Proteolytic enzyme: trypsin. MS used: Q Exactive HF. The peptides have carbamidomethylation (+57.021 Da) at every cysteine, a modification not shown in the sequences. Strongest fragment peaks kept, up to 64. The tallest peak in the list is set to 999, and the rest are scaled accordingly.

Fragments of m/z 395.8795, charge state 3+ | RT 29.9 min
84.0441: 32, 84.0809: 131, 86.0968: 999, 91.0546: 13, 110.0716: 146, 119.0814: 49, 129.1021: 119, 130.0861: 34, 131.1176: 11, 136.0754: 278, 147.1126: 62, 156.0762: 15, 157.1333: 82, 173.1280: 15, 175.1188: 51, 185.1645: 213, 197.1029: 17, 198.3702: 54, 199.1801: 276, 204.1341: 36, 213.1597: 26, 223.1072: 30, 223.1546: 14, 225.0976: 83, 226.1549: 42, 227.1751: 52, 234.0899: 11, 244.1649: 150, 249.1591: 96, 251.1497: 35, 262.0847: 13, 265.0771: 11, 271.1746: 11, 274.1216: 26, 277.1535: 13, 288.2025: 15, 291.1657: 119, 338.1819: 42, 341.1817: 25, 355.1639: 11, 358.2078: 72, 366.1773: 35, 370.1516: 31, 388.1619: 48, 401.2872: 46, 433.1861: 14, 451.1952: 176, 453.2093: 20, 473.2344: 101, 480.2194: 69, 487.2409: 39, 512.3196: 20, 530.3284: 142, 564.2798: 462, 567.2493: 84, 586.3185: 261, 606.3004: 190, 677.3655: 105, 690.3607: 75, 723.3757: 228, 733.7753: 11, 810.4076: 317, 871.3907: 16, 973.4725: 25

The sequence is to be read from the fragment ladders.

The precursor sits at m/z 395.8795 with charge 3+, so the neutral mass is 1184.617 Da.

Start at 19.018 (water plus a proton) and follow the y series from the C-terminus:
y1 147.1126: +128.0948 = K
y2 244.1649: +97.0523 = P
y3 358.2078: +114.0429 = N
y4 473.2344: +115.0266 = D
y5 586.3185: +113.0841 = L/I
y6 723.3757: +137.0572 = H
y7 810.4076: +87.0319 = S
y8 973.4725: +163.0649 = Y
Spacing between the final y ion and MH+: 212.15 = possibly L/I + V

These singly charged ions give only part of the sequence: <212.15>YSHLDNPK. Each L may be isoleucine.

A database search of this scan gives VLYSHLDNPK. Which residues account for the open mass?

212.15 Da is VL, whose residues add up to 212.152.
The peptide's calculated mass is 1184.619 Da.

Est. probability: 99%
Peak identities:
84.0809 → Imm-K-NH3
86.0968 → Imm-L/I
110.0716 → Imm-H
129.1021 → y1-H2O
130.0861 → y1-NH3
136.0754 → Imm-Y
147.1126 → y1
185.1645 → a2
197.1029 → int SH-CO
213.1597 → b2
223.1546 → int HL-CO
225.0976 → int SH
226.1549 → y2-H2O
244.1649 → y2
249.1591 → int LY-CO
251.1497 → int HL
277.1535 → int LY
338.1819 → int SHL
341.1817 → y3-NH3
358.2078 → y3
366.1773 → int HLD
370.1516 → int YSH-H2O
388.1619 → int YSH
453.2093 → int SHLD
473.2344 → y4
480.2194 → int HLDN
487.2409 → y8++
586.3185 → y5
723.3757 → y6
810.4076 → y7
973.4725 → y8
Apparently also in the isolation window: LIICSGK, 2+, precursor 395.73. Ions: y2 204.1341, b2 227.1751, y3 291.1657, y4 451.1952, y5 564.2798, y6 677.3655